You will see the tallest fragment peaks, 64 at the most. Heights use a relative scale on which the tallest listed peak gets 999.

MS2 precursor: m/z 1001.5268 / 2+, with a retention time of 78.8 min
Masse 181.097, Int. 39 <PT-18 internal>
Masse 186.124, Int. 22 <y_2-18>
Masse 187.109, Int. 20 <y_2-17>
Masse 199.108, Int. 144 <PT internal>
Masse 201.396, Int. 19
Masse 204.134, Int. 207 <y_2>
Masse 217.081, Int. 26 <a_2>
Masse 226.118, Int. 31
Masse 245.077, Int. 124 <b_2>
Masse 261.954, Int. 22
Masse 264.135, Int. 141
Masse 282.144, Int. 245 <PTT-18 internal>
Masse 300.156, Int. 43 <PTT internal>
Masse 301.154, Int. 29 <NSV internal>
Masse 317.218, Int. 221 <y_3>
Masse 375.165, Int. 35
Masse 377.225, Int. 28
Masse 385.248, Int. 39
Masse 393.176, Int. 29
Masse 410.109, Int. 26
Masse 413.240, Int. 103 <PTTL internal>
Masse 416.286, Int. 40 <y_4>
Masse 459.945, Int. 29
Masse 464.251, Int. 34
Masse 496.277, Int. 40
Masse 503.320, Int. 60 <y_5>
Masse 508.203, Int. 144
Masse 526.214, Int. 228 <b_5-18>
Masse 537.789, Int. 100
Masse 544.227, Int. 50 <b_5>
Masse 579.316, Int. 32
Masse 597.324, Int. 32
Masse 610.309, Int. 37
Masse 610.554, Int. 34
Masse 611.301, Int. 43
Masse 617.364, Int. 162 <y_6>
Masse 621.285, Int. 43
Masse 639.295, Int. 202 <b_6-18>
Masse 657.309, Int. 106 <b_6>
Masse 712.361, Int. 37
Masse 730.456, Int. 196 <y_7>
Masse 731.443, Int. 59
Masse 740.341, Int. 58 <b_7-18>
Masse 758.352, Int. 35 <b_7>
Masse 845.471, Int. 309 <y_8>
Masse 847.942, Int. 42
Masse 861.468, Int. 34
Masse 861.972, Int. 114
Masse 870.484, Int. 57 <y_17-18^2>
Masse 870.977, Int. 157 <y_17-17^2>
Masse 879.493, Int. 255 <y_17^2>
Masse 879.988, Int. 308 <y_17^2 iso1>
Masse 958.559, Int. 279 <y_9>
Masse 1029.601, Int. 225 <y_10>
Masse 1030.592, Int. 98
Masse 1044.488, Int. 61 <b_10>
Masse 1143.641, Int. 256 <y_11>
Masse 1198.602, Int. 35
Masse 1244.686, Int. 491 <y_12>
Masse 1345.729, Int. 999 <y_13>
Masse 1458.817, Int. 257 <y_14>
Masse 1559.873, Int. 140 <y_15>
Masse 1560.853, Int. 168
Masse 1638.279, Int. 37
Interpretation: DEPTTLTTNALDLNSVLGK [confident]
Modifications: none | Calculated mass: 2001.0266 Da | Precursor error: +6.2 ppm | Bonds covered: 15 of 18 | From protein: Aminoacyl tRNA synthase complex-interacting multifunctional protein 2 (AIMP2, Q13155) | Protein positions: 96-114 | Order not fixed by the main ion series: D1-E2, P3-T4, G18-K19

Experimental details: Sample source (organism): Homo sapiens. Experimental condition: material: exosomes (extracellular vesicles) from AML blasts; clinical group: acute myeloid leukemia; method: LC-MS/MS, Q Exactive. The fragments were produced by HCD.